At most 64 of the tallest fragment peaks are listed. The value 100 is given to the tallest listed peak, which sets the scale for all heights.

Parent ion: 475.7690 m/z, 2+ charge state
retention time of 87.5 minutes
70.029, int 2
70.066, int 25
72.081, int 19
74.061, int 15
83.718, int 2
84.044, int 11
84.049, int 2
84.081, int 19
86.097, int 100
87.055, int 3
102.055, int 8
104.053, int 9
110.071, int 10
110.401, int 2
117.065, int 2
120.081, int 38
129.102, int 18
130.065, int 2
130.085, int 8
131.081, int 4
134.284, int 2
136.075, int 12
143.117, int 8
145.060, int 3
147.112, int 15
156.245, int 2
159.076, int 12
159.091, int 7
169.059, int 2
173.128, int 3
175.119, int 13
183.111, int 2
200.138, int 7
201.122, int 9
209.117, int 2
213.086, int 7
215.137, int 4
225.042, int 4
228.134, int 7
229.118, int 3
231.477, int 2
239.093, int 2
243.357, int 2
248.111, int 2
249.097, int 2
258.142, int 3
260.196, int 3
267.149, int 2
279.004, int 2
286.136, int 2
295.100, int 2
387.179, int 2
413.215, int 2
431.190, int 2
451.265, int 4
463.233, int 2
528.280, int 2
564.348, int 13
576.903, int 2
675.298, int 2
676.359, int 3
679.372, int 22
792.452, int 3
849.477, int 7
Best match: TGLDLYLR (prob. 0.50); TGIDLYLR (prob. 0.50)
The I/L forms fit the peaks equally well.
Precursor neutral mass: 949.523 Da
Assignments (top candidate): 74.061 a1 | 86.097 imm(L/I) | 131.081 a2 | 136.075 imm(Y) | 159.076 b2 | 175.119 y1 | 286.136 internal-GLD | 451.265 y3 | 564.348 y4 | 679.372 y5 | 792.452 y6 | 849.477 y7

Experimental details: The sample is from Mytilus edulis. Digestive gland mitochondria; Pro-Q Diamond phosphoprotein enrichment; short SDS-PAGE, in-gel reduction, alkylation, trypsin digestion, StageTip cleanup; nano-LC reversed phase ESI-MS/MS on Q Exactive Plus, label-free. Digestion of the proteins employed trypsin.